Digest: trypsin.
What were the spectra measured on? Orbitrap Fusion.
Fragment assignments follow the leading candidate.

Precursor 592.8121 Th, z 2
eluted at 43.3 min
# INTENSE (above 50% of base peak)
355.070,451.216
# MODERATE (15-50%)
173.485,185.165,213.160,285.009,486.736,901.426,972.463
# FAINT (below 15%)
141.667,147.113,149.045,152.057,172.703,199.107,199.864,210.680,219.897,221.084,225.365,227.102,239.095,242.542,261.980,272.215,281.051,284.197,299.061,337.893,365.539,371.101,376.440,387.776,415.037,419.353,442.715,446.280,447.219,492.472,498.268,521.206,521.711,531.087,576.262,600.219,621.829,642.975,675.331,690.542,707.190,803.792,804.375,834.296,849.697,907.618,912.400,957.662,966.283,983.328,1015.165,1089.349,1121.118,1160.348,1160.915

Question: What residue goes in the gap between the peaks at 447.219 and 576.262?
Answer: The residue mass of glutamate (E) is 129.043, which matches the gap of 129.043.

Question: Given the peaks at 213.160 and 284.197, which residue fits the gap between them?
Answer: The gap equals 71.037 and corresponds to alanine (A), which has a residue mass of 71.037.

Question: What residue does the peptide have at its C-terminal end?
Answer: The residue is lysine (K).

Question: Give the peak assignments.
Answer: 147.113 y1, 447.219 y4, 576.262 y5, 675.331 y6, 804.375 y7, 901.426 y8, 451.216 y8^2, 972.463 y9, 486.736 y9^2, 213.160 b2, 284.197 b3, 185.165 a2

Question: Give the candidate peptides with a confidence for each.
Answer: {"VLAPEVEGNEK": "99%"}

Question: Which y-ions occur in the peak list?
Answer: y1, y4, y5, y6, y7, y8 and y9.

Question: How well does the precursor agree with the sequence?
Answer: The theoretical m/z is 592.8115, which gives an error of +1.0 ppm.

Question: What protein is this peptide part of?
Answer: Splicing factor 3A subunit 1 (CHLRE_06g307450v5, A0A2K3DRF1), residues 773 to 783.